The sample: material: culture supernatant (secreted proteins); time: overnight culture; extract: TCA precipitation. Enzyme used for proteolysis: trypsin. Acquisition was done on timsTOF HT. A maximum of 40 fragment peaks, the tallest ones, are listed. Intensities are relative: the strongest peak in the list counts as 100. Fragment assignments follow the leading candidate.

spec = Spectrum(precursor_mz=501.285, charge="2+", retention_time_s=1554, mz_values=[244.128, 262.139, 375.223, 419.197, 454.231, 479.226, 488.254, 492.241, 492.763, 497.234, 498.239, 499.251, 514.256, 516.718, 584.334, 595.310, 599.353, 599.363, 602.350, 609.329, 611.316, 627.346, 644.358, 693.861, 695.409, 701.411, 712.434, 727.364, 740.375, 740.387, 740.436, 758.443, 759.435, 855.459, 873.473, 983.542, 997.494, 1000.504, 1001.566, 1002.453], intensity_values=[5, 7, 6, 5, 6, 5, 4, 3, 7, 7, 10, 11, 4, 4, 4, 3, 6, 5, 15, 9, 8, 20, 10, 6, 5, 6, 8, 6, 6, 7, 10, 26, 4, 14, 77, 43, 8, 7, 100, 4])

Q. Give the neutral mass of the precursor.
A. 1000.555 Da [(m/z − 1.00728) × 2].

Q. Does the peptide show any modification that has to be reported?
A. No modification to report.

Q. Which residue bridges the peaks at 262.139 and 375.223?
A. The separation is 113.084, consistent with leucine or isoleucine (L/I) at residue mass 113.084.

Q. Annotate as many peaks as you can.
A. 244.128 -> b_2, 262.139 -> y_2, 375.223 -> y_3, 492.763 -> precursor-NH3++, 497.234 -> b_5-NH3, 514.256 -> b_5, 584.334 -> y_5-H2O, 599.353 -> a_6, 602.350 -> y_5, 609.329 -> b_6-H2O, 627.346 -> b_6, 701.411 -> y_6, 712.434 -> a_7, 740.436 -> b_7, 758.443 -> y_7, 855.459 -> b_8, 873.473 -> y_8, 1001.566 -> precursor

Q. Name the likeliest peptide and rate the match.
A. KDGVNLLDK
P(correct): 0.99

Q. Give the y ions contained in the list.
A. y2, y3, y5, y6, y7 and y8.

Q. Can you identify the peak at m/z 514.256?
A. Peak at m/z 514.256, assigned b_5: the first 5 residues (KDGVN), charge 1+.